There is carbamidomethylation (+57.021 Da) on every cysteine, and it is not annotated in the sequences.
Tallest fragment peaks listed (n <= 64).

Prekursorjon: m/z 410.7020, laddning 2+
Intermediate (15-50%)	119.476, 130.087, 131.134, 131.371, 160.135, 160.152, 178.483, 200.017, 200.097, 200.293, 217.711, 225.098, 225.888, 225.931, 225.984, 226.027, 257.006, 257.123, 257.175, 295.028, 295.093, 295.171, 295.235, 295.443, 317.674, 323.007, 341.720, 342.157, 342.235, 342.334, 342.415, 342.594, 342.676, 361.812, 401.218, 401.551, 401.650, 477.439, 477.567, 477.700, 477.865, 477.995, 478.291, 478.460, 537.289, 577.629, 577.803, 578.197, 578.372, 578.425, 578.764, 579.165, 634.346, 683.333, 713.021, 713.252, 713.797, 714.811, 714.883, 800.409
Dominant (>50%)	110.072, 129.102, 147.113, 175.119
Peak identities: imm(H) = 110.072, y1-H2O = 129.102, y1-NH3 = 130.087, y1 = 147.113, b2 = 225.098, y7 = 683.333
Call: HSSSFGAK
Match confidence: high, 90%
Mods: none; Molecular formula: C35H53N11O12; Calculated mass: 819.3875 Da; Mass error: +2.4 ppm; Explained intensity: 16%; Bonds covered: 3 of 7; Protein match: RNA helicase (A0A0F7SHW0); Protein positions: 306-313; Observed mass: 819.389 Da; Residues whose order the peaks leave open: S3-A7

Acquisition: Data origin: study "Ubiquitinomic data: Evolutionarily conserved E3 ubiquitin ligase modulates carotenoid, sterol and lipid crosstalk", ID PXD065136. This sample is of Phaffia rhodozyma origin. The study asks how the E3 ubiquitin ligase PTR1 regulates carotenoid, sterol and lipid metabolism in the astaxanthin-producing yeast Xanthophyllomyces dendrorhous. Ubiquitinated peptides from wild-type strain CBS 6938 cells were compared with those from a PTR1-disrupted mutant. Recorded for this sample: strain: CBS 6938; genotype: wild type; material: cells; time: 12 h culture; extract: K-ε-GG ubiquitin remnant peptide enrichment. Digested with trypsin. Spectra from Q Exactive HF-X, fragmentation method HCD.